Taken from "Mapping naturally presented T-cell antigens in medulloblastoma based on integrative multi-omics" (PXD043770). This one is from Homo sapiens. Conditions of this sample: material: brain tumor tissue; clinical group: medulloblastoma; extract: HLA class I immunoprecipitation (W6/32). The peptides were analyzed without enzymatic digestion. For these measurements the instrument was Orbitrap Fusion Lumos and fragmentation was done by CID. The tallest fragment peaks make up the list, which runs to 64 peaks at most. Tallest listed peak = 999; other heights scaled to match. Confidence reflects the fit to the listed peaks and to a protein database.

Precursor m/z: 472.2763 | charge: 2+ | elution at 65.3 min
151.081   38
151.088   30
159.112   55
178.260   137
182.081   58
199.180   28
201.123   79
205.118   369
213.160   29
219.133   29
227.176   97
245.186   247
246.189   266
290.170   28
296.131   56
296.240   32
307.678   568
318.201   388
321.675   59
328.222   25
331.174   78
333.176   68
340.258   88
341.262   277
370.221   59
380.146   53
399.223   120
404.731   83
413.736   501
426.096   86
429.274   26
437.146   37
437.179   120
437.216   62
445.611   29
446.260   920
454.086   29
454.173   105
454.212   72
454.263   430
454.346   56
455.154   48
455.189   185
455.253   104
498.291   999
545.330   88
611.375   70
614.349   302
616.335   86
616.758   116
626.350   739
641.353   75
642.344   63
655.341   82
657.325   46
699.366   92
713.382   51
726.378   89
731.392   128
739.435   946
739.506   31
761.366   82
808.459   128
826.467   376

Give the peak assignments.
201.123 int IS, 205.118 y2, 213.160 b2, 318.201 y3, 399.223 b4, 446.260 y4, 498.291 b5, 545.330 y5, 626.350 b6, 642.344 y6-18, 713.382 y7-18, 731.392 y7, 739.435 b7, 808.459 b8-18, 826.467 b8

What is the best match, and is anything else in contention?
IVADVQISV (confidence 0.99)

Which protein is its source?
TRPM8 channel-associated factor 1 (TCAF1, Q9Y4C2), residues 714 to 722.

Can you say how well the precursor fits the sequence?
Computed m/z 472.2766, giving -0.6 ppm error.

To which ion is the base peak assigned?
The signal at m/z 498.291 corresponds to b5, namely the first 5 residues (IVADV), charge 1+.

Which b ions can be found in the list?
b2, b4, b5, b6, b7 and b8.